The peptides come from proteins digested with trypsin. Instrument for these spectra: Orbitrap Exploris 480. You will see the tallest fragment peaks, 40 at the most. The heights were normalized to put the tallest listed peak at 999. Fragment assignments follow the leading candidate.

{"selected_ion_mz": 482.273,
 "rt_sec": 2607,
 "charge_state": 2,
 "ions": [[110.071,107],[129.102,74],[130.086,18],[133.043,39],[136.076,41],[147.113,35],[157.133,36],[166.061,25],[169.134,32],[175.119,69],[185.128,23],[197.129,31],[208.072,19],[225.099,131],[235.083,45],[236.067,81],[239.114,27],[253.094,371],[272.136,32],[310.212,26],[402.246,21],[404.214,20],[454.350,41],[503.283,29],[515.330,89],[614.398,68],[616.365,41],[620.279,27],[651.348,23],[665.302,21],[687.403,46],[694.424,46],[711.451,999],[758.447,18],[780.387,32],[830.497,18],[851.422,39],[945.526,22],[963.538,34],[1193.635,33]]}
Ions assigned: 110.071 = imm(H), 169.134 = int. PV-CO, 175.119 = y(1), 197.129 = int. PV, 225.099 = a(2), 235.083 = b(2)-H2O, 253.094 = b(2), 272.136 = y(2)-NH3, 310.212 = int. PVL, 402.246 = y(3), 515.330 = y(4), 614.398 = y(5), 694.424 = y(6)-NH3, 711.451 = y(6), 963.538 = prec
Potential peptides:
1) DHPVLLNR, probability 99%
Explained intensity: 72%
Cleavages seen: 5 of 7